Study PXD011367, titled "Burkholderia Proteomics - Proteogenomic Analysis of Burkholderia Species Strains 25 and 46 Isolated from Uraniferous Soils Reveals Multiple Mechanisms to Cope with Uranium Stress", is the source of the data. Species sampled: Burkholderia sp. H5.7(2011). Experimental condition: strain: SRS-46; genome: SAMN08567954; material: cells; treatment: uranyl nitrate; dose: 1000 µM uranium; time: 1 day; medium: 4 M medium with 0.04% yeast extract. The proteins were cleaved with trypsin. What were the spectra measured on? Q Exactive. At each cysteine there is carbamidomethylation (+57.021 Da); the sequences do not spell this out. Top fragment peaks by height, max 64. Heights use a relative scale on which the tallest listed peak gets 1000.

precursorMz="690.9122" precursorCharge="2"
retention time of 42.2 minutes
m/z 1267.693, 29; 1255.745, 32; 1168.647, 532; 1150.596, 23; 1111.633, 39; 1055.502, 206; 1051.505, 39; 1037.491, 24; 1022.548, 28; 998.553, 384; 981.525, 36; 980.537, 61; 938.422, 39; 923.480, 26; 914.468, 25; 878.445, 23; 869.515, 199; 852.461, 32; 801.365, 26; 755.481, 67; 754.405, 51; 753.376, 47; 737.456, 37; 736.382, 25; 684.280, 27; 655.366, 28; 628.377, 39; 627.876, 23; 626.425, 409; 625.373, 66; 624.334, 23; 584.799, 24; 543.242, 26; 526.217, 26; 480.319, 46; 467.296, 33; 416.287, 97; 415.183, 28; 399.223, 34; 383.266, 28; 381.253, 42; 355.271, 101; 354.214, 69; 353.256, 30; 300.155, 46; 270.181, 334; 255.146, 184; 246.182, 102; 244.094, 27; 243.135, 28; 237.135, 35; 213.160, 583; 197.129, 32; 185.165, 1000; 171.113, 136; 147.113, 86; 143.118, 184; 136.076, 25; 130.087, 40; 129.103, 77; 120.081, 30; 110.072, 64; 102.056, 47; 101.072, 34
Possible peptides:
* LVGLENEPLGIVK (0.50)
* LVGIENEPLGIVK (0.50)
Fragment annotation under the best match:
- 147.113: y1
- 246.182: y2
- 416.287: y4
- 626.425: y6
- 869.515: y8
- 998.553: y9
- 1111.633: y10
- 1168.647: y11
- 213.160: b2
- 270.181: b3
- 383.266: b4
- 1022.548: b10
- 129.103: y1-H2O
- 130.087: y1-NH3
- 737.456: y7-H2O
- 980.537: y9-H2O
- 981.525: y9-NH3
- 185.165: a2
- 355.271: a4
- 143.118: GL-CO internal
- 171.113: GL internal
- 243.135: LE internal
- 244.094: EN internal
- 300.155: GLE internal
- 381.253: PLGI internal
- 399.223: VGLE internal
- 480.319: PLGIV internal
- 102.056: Imm-E
Likely interfering peptide: IVLGEDEGTLVHV (2+, m/z 690.88): y2 255.146, y3 354.214, y4 467.296, y7 754.405, y10 1055.502